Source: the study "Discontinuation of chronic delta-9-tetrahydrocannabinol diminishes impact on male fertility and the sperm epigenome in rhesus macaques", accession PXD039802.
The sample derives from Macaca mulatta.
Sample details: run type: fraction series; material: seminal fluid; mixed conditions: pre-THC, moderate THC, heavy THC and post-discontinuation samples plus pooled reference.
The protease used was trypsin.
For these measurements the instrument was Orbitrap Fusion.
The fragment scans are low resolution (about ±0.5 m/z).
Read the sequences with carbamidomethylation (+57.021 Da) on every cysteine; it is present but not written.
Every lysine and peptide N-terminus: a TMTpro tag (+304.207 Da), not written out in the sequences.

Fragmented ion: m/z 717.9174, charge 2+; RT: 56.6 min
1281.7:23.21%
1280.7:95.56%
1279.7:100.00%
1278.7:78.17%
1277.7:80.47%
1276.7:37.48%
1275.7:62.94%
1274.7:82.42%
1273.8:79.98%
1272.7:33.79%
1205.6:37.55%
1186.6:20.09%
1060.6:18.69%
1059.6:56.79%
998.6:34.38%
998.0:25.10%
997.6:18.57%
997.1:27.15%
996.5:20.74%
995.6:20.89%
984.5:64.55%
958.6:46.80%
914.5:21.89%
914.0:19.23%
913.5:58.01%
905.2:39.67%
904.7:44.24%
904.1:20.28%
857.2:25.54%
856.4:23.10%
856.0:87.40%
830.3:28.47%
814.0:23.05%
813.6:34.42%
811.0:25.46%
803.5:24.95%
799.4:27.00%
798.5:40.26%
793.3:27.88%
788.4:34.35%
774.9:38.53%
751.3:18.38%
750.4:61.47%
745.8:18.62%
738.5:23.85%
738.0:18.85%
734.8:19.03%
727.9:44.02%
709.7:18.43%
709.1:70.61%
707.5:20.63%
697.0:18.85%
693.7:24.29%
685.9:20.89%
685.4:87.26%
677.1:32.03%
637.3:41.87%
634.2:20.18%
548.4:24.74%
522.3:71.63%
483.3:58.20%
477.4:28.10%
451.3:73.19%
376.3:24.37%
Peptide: ATCLYAK, almost certain, 99%
Mods: only the fixed ones | Molecular formula: C52[13C]14H109N11[15N]4O17S | Cleavages seen: 6 of 6 | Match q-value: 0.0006 | Neutral mass: 1433.820 Da | Residues the ladder does not order: none
Fragment annotation: 685.4 (y3), 451.3 (y1), 522.3 (y2), 709.1 (precursor-H2O 2+), 984.5 (b6), 750.4 (b4), 913.5 (b5), 1059.6 (y6), 958.6 (y5), 637.3 (b3), 798.5 (y4), 477.4 (b2), 799.4 (y4 isotope), 376.3 (b1), 1060.6 (y6 isotope), 751.3 (b4 isotope)